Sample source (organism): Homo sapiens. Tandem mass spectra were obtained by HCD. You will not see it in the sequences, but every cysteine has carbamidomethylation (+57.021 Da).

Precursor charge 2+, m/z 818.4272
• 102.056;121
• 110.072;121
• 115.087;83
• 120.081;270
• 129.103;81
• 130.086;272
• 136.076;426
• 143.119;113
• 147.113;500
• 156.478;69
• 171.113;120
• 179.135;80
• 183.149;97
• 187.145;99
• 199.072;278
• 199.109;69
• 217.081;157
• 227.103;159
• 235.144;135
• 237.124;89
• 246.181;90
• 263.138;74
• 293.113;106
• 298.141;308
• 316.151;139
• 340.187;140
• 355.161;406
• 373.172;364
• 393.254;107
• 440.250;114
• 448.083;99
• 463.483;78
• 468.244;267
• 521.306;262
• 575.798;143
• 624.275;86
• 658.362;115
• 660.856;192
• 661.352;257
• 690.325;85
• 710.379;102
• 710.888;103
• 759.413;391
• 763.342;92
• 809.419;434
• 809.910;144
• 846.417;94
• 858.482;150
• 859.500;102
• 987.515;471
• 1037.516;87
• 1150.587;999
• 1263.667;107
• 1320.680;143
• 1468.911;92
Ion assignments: 147.113 y1, 246.181 y2, 393.254 y3, 521.306 y4, 658.362 y5, 759.413 y6, 858.482 y7, 987.515 y8, 1150.587 y9, 575.798 y9²⁺, 1263.667 y10, 1320.680 y11, 660.856 y11²⁺, 710.379 y12²⁺, 217.081 b2, 316.151 b3, 373.172 b4, 129.103 y1-H2O, 130.086 y1-NH3, 199.072 b2-H2O, 298.141 b3-H2O, 355.161 b4-H2O, 468.244 b5-H2O, 102.056 a1, 809.419 precursor-H2O²⁺, 809.910 precursor-NH3²⁺, 143.119 int(GI-CO), 171.113 int(GI), 293.113 int(YE), 110.072 H immonium, 120.081 F immonium, 136.076 Y immonium, 661.352 y11²⁺ M+1
Best hit: ESVGIYEVTHQFVK
Certainty: 0.99
Elemental formula: C75H114N18O23; Theoretical neutral mass: 1634.8304 Da; Precursor error: +5.8 ppm; Explained intensity: 79%; Backbone bonds with an ion: 12 of 13; Protein: CXXC motif containing zinc binding protein (CZIB, Q9NWV4)